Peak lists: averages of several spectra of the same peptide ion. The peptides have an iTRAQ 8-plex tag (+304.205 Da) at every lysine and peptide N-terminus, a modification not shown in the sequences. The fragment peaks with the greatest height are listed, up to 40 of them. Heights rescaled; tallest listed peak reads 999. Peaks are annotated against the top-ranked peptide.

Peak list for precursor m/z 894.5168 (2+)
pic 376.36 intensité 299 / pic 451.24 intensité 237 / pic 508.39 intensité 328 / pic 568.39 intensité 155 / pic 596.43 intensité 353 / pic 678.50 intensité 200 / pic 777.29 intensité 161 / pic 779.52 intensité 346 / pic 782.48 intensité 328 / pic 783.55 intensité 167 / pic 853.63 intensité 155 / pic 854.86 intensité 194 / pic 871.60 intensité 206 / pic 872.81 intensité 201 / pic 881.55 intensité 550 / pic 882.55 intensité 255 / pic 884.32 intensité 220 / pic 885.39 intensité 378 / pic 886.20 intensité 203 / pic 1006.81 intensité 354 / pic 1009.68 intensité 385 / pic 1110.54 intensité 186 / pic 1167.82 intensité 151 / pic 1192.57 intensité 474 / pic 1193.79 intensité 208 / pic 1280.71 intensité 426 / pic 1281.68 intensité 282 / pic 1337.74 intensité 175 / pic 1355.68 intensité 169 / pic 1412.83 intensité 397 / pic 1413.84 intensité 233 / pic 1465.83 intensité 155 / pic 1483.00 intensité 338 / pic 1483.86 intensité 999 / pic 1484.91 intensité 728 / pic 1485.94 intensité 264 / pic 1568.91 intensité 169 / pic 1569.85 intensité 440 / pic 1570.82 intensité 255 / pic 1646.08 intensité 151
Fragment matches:
| m/z | ion |
|---|---|
| 881.55 | b5 |
| 1192.57 | y8 |
| 1280.71 | b9 |
| 1412.83 | y10 |
| 1009.68 | b6 |
| 885.39 | precursor-H2O(2+) |
| 1006.81 | y7 |
| 596.43 | b3 |
| 779.52 | y5 |
| 508.39 | y2 |
| 782.48 | b4 |
| 376.36 | b1 |
| 1281.68 | b9 13C |
| 882.55 | b5 13C |
| 451.24 | y1 |
| 1413.84 | y10 13C |
| 678.50 | y4 |
| 1110.54 | b7 |
| 1337.74 | b10 |
| 1355.68 | y9 |
| 783.55 | b4 13C |
| 568.39 | a3 |
Candidate: AGYWVQTGIGK
Assignment confidence: 0.99
PTMs: only the fixed ones
Calculated monoisotopic mass: 1787.0191 Da
Backbone bonds with an ion: 9 of 10
Protein match: Lectin-like protein (LLP, Q9LZF5)
Taxon: Arabidopsis thaliana

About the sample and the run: Source organism: Arabidopsis thaliana. Method used for fragmentation: CID. Fragment m/z values are accurate only to about 0.5.